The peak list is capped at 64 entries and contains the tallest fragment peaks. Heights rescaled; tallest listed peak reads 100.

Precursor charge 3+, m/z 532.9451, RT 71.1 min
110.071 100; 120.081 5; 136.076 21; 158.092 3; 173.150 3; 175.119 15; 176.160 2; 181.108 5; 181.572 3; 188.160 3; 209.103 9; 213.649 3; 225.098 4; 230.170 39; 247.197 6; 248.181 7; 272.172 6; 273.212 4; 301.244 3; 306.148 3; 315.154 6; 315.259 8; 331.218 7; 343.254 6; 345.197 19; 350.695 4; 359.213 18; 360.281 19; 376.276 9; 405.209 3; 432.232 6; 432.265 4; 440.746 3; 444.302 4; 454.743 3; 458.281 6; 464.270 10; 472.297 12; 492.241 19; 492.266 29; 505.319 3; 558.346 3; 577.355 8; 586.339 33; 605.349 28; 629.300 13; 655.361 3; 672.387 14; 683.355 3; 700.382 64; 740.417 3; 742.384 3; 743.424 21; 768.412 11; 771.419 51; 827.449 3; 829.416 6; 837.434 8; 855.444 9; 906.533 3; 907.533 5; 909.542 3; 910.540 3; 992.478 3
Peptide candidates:
1) (tmt)-DFIYSLHSTER (0.99)
PTMs: a TMT 6/10/11-plex tag on the N-terminus; Molecular formula: C69[13C]4H110N17[15N]O22; Precursor error: -0.7 ppm; Matched intensity: 50%; Bond coverage: 9 of 10; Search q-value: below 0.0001; From protein: Transmembrane protein 65 (Tmem65, Q4VAE3); Protein's organism: Mus musculus; Stretches of unproven order: T9-E10
What each peak is:
H immonium 110.071
whole tag 230.170
b2 492.266
b3 605.349
Y immonium 136.076
y4 492.241
b1 345.197
y1 175.119
y5 629.300
b4 768.412
a2 464.270
b5 855.444
b5-H2O 837.434
a3 577.355
y7 829.416
y5^2+ 315.154
F immonium 120.081
int(HS) 225.098
y6 742.384
y3 405.209
a4 740.417
y8 992.478
y5-H2O^2+ 306.148
a5 827.449
y1-NH3 158.092

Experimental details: Taxonomy: Mus musculus. The study asks how loss of the kinases NDR1 and NDR2 in neurons affects brain proteostasis, endocytosis and autophagy. Hippocampi from five neuron-specific Ndr1/2 double knockout mice and five control littermates at postnatal day 20 were TMT 10-plex labelled and analysed for total proteome and phosphoproteome. Only two runs are deposited: one high-pH fraction of the total proteome acquired with two fragmentation methods. Recorded for this sample: strain: C57BL/6J background; material: hippocampus; time: postnatal day 20; extract: total proteome (phospho-enrichment flow-through), high-pH reversed-phase fraction; tmt mix: 5 control and 5 Ndr1/2 double knockout hippocampi; fraction: high-pH fraction 4. Proteins were cut into peptides with trypsin. Instrument and fragmentation method: Orbitrap Eclipse, HCD.